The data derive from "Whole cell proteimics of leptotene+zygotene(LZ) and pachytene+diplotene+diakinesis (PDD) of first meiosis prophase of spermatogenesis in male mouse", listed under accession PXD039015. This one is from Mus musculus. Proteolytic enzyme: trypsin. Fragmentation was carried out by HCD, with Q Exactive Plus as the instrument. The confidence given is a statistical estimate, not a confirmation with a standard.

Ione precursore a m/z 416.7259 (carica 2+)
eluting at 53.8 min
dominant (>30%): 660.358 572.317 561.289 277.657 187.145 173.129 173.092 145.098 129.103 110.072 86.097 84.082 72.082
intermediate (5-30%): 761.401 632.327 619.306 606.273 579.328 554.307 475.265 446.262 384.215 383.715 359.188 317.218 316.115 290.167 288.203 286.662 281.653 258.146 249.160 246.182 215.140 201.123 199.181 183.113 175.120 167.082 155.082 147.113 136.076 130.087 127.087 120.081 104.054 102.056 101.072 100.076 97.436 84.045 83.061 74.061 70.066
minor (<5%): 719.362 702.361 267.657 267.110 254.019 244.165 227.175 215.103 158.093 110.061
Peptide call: ATVDEAVK
ID confidence: 99%
Mods: none | Molecular formula: C35H61N9O14 | Precursor mass error: +4.1 ppm | Intensity explained: 38% | Bond coverage: 7 of 7 | Organism: Mus musculus | Measured neutral mass: 831.437 Da
Fragment annotation: 72.08 -> imm V, 129.10 -> y1-H2O, 84.08 -> imm K-NH3, 145.10 -> a2, 660.36 -> y6, 561.29 -> y5, 173.09 -> b2, 74.06 -> imm T, 147.11 -> y1, 84.05 -> imm E-H2O, 316.12 -> int. DEA, 446.26 -> y4, 102.06 -> imm E, 246.18 -> y2, 155.08 -> b2-H2O, 761.40 -> y7, 130.09 -> y1-NH3, 317.22 -> y3, 244.17 -> a3